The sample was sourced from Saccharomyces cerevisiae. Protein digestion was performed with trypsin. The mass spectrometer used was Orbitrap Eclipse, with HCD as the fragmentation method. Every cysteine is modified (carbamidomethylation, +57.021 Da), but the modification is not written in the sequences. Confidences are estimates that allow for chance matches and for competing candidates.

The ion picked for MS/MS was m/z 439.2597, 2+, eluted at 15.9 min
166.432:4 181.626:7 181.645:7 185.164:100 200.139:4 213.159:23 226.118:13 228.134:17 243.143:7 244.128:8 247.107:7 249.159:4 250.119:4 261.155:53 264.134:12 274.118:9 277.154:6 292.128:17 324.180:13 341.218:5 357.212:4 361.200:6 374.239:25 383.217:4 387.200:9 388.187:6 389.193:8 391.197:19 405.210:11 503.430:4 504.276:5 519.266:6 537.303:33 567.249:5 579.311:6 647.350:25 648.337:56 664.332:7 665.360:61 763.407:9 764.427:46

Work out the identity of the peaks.
185.16,a2
665.36,y5
648.34,y5-NH3
261.16,y2
764.43,y6
537.30,y4
374.24,y3
213.16,b2
391.20,internal VQY
228.13,internal VQ
292.13,internal QY
264.13,internal QY-CO
405.21,internal QYI
244.13,y2-NH3
243.14,y2-H2O
277.15,internal YI
504.28,b4
341.22,b3
357.21,y3-NH3
249.16,internal YI-CO
200.14,internal VQ-CO

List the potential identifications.
IVQYINK - very high, 99%

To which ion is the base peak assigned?
You are looking at a2 at m/z 185.164, which corresponds to the first 2 residues (IV), charge 1+, minus CO.

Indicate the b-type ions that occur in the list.
b2, b3 and b4.